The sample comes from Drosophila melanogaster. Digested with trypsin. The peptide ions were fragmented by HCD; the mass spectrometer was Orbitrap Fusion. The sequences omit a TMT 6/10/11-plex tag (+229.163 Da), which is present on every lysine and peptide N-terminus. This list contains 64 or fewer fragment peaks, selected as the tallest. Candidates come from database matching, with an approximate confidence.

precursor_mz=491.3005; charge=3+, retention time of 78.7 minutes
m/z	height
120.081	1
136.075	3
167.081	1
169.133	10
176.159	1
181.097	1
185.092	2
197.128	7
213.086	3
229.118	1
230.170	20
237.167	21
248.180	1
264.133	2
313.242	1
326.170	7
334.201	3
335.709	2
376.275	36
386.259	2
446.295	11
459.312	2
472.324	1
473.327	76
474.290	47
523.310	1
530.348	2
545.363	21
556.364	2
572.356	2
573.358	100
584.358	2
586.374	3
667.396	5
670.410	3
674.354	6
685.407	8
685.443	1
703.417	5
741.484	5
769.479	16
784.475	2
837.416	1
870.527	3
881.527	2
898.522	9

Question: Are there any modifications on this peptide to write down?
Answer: No, none.

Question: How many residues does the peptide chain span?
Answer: 9 residues long.

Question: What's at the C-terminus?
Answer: Lysine, written K.

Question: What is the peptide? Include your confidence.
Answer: {"PFVPVETPK": 0.99}

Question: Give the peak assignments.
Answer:
- immonium F, 120.081
- int. VP-CO, 169.133
- int. VP, 197.128
- int. VE, 229.118
- cleaved tag, 230.170
- y2^2, 237.167
- int. PVE, 326.170
- y1, 376.275
- a2, 446.295
- y2, 473.327
- b2, 474.290
- a3, 545.363
- y3-H2O, 556.364
- b3, 573.358
- b4, 670.410
- y4-H2O, 685.407
- y4, 703.417
- a5, 741.484
- b5, 769.479
- y5-H2O, 784.475
- a6, 870.527
- y6-H2O, 881.527
- b6, 898.522

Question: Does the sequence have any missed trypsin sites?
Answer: Zero missed sites.

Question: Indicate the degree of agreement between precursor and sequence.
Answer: Calculation gives m/z 491.3023, hence an error of -3.7 ppm.

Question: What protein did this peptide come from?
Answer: Muscle LIM protein 1 (Mlp60A, P53777), residues 2 to 10.